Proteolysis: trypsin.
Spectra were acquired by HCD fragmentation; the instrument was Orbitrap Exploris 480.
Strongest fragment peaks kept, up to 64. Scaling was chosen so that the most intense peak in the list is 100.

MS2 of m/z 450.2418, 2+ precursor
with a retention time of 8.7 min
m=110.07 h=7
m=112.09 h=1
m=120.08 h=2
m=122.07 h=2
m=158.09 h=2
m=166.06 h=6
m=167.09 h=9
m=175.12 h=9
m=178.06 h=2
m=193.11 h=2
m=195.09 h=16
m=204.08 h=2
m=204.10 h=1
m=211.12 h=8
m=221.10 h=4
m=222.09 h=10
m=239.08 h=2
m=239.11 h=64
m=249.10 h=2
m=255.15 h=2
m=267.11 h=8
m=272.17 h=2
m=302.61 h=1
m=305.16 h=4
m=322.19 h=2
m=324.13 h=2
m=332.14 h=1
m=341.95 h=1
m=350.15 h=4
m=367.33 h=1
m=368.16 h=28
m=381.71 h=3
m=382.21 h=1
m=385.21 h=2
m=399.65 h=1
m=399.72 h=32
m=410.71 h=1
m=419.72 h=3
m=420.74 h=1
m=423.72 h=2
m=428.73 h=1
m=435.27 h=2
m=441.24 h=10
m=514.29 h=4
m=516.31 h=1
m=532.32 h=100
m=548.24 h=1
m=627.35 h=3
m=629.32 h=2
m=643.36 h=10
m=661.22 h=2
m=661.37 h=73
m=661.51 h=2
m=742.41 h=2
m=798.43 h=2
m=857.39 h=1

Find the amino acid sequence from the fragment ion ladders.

Taking the precursor at m/z 450.2418 with its charge of 2+, we get a neutral mass of 898.469 Da.

Beginning at water plus a proton (19.018), read the y ions from the C-terminus:
y1 175.12: +156.10 = R
y2 322.19: +147.07 = F
y3 435.27: +113.08 = L/I
y4 532.32: +97.05 = P
y5 661.37: +129.05 = E
y6 798.43: +137.06 = H
Last y ion to MH+: 101.05 = T

The b ions, taken from the N-terminus, build up from a proton (1.007):
b2 239.11: +238.10 = a mass that would fit H + T
b3 368.16: +129.05 = E

Match = THEPIFR, mass (calc.) = 898.466 Da. The steps do not tell L from I, so the letters chosen there are not shown by the ladders.

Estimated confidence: firm
Fragment assignments:
y4: 532.32
y5: 661.37
b2: 239.11
y6++: 399.72
b3: 368.16
y5-H2O: 643.36
y1: 175.12
a2: 211.12
int(HE): 267.11
imm H: 110.07
b3-H2O: 350.15
b2-H2O: 221.10
y2-NH3: 305.16
y3: 435.27
y1-NH3: 158.09
int(HE-H2O): 249.10
imm F: 120.08
y6: 798.43
y2: 322.19
imm R-NH3: 112.09